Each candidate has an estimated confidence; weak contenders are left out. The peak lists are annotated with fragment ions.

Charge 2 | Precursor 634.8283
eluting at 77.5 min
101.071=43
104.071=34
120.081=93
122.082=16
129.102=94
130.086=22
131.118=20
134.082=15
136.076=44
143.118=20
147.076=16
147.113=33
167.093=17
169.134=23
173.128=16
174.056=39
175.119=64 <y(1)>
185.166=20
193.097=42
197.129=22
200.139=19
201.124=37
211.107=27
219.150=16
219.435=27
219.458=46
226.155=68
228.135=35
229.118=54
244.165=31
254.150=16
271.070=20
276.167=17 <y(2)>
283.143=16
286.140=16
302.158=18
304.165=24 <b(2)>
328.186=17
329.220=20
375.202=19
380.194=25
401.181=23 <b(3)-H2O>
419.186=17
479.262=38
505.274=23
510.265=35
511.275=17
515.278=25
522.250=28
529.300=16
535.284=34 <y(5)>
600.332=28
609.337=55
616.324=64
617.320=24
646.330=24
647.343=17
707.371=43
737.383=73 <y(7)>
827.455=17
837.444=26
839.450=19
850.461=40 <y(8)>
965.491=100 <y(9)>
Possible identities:
1. LW[+3.9949]DLTTGTTTR [0.90]
Modifications: oxidation to kynurenine on W2; Intensity explained: 18%; Backbone bonds with an ion: 6 of 10; From protein: Small ribosomal subunit protein RACK1 (RACK1, P63244); Taxon: Homo sapiens; Measured neutral mass: 1267.642 Da; Stretches of unproven order: L1-W2, G7-T9

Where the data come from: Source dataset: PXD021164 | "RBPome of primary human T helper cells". Species sampled: Homo sapiens. The sample: material: CD4+ T helper cells (TH0 culture); treatment: UV crosslinking; extract: oligo-dT RNA interactome capture eluate, RNase treated. Enzyme: trypsin. MS instrument: Q Exactive HF | fragmentation: HCD.